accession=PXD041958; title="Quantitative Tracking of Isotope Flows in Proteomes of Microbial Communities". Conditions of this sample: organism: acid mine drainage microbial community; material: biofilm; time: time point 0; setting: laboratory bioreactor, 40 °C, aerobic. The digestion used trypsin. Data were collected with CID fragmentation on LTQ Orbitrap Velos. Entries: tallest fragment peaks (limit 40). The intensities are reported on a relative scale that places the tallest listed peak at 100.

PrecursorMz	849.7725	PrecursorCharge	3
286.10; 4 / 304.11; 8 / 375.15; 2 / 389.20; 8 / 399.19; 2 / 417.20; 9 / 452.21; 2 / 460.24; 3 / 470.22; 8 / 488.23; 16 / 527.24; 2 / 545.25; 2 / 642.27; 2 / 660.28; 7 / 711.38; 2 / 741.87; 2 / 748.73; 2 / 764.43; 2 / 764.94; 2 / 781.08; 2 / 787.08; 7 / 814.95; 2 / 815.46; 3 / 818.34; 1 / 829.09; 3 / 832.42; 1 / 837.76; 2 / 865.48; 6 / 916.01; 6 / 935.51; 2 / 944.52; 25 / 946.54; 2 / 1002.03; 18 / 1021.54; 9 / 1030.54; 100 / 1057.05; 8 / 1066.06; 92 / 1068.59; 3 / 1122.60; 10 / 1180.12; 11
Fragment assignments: 286.10 is b3-H2O+, 304.11 is b3+, 375.15 is int. DGTT, 389.20 is a4+, 399.19 is b4-H2O+, 417.20 is b4+, 460.24 is a5+, 470.22 is b5-H2O+, 488.23 is b5+, 527.24 is b6-H2O+, 545.25 is b6+, 642.27 is b7-H2O+, 660.28 is b7+, 748.73 is y22+++, 764.43 is y14++, 764.94 is y14++ 13C, 787.08 is y23+++, 814.95 is y15++, 815.46 is y15++ 13C, 865.48 is y16++, 916.01 is y17++, 944.52 is y18++, 1002.03 is y19++, 1021.54 is y20-H2O++, 1030.54 is y20++, 1057.05 is y21-H2O++, 1066.06 is y21++, 1122.60 is y22++, 1180.12 is y23++
Proposed peptide: TSDIAGDGTTTATVLAHAIYREGVK - 0.90
PTMs: none
Bonds covered: 10 of 24
Observed mass: 2546.296 Da
Order not shown by the fragments: T1-S2, A12-K25